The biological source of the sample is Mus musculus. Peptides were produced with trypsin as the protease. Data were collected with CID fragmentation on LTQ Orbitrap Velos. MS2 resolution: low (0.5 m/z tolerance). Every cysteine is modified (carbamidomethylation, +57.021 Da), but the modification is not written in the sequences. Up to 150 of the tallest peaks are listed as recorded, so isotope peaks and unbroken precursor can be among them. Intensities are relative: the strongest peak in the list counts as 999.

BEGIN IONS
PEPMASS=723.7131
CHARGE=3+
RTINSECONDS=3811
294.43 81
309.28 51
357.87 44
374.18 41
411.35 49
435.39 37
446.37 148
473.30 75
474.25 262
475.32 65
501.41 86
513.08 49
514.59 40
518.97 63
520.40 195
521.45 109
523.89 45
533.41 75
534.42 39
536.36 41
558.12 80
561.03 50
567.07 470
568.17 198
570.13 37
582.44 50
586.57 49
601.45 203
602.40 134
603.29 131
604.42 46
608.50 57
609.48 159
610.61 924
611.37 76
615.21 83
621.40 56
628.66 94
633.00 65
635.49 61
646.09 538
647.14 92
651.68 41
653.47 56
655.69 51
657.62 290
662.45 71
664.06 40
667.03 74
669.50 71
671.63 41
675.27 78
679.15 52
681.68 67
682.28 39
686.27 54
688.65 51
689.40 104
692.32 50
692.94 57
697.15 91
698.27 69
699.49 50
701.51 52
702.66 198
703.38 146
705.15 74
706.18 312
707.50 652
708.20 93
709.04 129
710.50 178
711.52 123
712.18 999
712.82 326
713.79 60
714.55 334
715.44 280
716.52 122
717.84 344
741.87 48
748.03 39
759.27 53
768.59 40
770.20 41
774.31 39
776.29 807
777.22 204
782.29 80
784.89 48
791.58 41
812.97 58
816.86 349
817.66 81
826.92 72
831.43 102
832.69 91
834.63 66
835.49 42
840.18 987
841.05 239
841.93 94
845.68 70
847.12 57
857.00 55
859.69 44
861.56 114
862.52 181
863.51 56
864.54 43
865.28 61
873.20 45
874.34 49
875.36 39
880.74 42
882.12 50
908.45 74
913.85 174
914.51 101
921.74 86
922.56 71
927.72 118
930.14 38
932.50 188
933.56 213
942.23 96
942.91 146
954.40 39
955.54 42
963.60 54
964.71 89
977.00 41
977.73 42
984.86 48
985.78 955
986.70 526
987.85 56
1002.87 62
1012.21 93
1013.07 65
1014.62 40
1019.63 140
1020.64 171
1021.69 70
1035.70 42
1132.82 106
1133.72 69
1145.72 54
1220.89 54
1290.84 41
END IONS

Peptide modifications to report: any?
None.

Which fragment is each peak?
520.40 → y4+
635.49 → y5+
446.37 → y7++
1035.70 → y9+
1132.82 → y10+
567.07 → y10++
610.61 → y11++
1290.84 → y12+
646.09 → y12++
776.29 → y14++
840.18 → y15++
913.85 → y16++
609.48 → y16+++
942.23 → y17++
628.66 → y17+++
985.78 → y18++
657.62 → y18+++
932.50 → b9-H2O+
1012.21 → b19++ or y19-H2O++
717.84 → precursor-H2O+++
1133.72 → y10+ isotope

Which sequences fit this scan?
QASGFQLFASPSGQKDLLFK
Chance of being right: 99%

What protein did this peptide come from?
Lactotransferrin (Ltf, P08071), residues 300 to 319.

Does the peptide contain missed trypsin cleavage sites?
It contains 1, located after K15.

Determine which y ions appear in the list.
y4, y5, y7, y9, y10, y11, y12, y14, y15, y16, y17 and y18.